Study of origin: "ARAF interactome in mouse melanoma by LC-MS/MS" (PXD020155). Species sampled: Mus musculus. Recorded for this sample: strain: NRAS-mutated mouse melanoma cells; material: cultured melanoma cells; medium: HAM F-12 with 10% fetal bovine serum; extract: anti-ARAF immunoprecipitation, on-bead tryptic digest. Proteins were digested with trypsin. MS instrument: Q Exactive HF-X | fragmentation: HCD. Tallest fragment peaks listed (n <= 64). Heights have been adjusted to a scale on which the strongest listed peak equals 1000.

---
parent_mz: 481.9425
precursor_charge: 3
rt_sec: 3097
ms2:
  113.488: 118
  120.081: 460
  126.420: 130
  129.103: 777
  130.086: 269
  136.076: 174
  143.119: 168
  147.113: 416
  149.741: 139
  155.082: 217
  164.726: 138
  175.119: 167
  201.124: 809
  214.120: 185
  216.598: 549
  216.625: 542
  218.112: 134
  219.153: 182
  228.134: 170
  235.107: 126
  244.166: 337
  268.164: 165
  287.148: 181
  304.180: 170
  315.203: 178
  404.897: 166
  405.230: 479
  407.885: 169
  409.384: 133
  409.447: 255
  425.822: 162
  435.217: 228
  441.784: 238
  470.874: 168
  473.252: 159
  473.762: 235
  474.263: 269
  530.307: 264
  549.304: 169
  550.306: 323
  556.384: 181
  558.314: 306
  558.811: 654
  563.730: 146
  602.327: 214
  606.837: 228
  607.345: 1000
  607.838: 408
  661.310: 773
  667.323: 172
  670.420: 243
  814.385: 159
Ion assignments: y1 (147.11); y2 (244.17); y3 (315.20); y5 (556.38); y6 (670.42); b2 (304.18); b3 (435.22); b3++ (218.11); b5 (661.31); y1-H2O (129.10); y1-NH3 (130.09); b2-NH3 (287.15); F immonium (120.08)
Peptide call: FRMPEINIKAPK [99%]
Molecular formula: C66H110N18O16S
Precursor mass error: -0.8 ppm
Explained intensity: 29%
Backbone bonds with an ion: 8 of 11